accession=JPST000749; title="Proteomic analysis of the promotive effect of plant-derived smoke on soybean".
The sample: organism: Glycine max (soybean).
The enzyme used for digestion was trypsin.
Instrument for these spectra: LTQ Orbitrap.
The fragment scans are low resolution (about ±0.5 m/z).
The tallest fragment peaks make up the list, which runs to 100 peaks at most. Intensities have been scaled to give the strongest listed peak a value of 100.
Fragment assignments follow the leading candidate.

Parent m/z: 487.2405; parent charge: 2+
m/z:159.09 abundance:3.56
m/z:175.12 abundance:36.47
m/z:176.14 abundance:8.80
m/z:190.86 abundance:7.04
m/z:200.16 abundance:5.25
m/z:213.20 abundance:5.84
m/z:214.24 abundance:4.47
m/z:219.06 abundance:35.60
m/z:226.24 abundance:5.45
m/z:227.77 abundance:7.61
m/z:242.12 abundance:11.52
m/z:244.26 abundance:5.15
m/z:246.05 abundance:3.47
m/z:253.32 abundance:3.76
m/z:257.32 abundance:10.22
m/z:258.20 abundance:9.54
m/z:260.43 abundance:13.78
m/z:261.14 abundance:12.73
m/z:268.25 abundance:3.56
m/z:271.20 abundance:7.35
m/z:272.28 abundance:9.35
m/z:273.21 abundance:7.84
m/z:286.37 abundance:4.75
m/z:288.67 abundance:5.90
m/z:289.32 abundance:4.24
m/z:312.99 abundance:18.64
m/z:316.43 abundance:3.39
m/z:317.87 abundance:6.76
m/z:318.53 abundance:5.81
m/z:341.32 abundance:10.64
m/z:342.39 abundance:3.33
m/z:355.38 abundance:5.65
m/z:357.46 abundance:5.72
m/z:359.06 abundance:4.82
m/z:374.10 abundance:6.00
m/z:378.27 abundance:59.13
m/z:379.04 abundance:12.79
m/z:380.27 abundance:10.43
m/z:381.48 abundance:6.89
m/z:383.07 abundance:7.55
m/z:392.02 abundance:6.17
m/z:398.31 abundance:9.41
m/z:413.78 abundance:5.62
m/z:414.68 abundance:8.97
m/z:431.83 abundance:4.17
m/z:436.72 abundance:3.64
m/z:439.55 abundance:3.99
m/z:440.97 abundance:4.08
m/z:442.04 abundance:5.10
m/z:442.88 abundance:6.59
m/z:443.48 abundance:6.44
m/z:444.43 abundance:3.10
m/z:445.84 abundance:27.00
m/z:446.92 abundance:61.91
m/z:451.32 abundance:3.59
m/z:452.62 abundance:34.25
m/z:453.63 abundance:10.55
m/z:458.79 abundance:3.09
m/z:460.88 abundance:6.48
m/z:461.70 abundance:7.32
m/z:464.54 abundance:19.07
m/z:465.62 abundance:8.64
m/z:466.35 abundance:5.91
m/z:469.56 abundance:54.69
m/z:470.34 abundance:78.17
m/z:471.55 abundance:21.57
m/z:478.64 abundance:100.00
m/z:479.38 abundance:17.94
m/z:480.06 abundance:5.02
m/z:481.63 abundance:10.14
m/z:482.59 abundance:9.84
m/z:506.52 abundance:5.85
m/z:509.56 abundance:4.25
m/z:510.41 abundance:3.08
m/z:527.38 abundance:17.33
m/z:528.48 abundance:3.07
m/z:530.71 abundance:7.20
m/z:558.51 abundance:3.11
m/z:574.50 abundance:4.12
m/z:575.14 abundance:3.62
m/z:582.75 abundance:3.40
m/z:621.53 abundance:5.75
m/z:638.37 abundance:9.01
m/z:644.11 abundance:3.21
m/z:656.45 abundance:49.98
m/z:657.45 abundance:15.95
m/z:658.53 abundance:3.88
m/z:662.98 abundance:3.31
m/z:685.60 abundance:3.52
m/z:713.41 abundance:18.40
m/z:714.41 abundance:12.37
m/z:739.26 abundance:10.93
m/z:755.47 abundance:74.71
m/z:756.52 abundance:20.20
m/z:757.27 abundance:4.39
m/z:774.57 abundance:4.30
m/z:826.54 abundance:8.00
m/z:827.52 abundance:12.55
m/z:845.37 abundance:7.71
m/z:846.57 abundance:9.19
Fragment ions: [(219.06, "b2"), (244.26, "y2-NH3"), (261.14, "y2"), (378.27, "y6²⁺"), (398.31, "y3"), (478.64, "parent-H2O²⁺"), (527.38, "y4"), (528.48, "y4 iso1"), (638.37, "y5-H2O"), (656.45, "y5"), (657.45, "y5 iso1"), (713.41, "b6"), (755.47, "y6"), (756.52, "y6 iso1"), (826.54, "y7"), (827.52, "b7")]
Possible identities:
1. FAVEEHNK - confident, 99%
Share of listed intensity explained: 35%
Backbone bonds with an ion: 7 of 7
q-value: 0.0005
Observed mass: 972.466 Da